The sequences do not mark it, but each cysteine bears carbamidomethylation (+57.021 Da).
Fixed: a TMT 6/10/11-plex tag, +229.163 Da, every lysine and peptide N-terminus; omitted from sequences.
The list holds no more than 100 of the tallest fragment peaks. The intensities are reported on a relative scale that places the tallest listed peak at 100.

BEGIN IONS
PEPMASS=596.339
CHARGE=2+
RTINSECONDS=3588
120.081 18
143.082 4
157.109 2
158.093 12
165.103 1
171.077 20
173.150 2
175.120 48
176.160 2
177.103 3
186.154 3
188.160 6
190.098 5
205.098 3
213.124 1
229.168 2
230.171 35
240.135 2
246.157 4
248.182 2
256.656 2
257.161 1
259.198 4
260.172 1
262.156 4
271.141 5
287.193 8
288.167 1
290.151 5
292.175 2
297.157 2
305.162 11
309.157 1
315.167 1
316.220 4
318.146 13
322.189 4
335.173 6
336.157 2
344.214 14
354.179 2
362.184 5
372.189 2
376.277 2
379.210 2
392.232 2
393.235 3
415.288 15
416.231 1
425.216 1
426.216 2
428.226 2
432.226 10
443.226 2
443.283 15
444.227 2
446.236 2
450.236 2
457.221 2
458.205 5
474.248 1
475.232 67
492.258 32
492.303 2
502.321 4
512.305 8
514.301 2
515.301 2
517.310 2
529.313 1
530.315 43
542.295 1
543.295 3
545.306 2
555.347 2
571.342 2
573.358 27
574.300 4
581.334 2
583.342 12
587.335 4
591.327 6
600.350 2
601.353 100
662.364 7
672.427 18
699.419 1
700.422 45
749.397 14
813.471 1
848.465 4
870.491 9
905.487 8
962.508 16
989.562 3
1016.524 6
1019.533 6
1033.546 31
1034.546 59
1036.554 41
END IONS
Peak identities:
- 175.12: y1
- 322.19: y2
- 379.21: y3
- 492.26: y4
- 591.33: y5
- 662.36: y6
- 749.40: y7
- 848.47: y8
- 905.49: y9
- 287.19: b1
- 344.21: b2
- 443.28: b3
- 530.32: b4
- 601.35: b5
- 700.42: b6
- 813.47: b7
- 870.49: b8
- 157.11: y1-H2O
- 158.09: y1-NH3
- 305.16: y2-NH3
- 362.18: y3-NH3
- 474.25: y4-H2O
- 475.23: y4-NH3
- 574.30: y5-NH3
- 512.31: b4-H2O
- 583.34: b5-H2O
- 259.20: a1
- 316.22: a2
- 415.29: a3
- 502.32: a4
- 573.36: a5
- 672.43: a6
- 587.34: prec-H2O++
- 143.08: int. P[Oxidation]G-CO
- 171.08: int. P[Oxidation]G
- 177.10: int. GF-CO
- 205.10: int. GF
- 213.12: int. VP[Oxidation]
- 315.17: int. GVSA
- 318.15: int. P[Oxidation]GF
- 120.08: imm F
- 230.17: tag ion
Best match: GGVSAVP[Oxidation]GFR, 90%
Calculated monoisotopic mass: 1190.6611 Da
Share of listed intensity explained: 69%
Bonds covered: 9 of 9
Source protein: Collagen alpha-2(IV) chain (Col4a2, P08122)
Residues: 1438-1447
Neutral mass: 1190.663 Da
Order taken from the database: none

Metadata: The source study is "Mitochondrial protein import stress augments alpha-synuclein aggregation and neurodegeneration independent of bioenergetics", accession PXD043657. Sampled organism(s): Mus musculus. Sample details: material: spinal cord, Triton X-100 insoluble fraction; extract: 0.5% Triton X-100 insoluble fraction. The proteins were cleaved with trypsin. The instrument used was Orbitrap Fusion Lumos.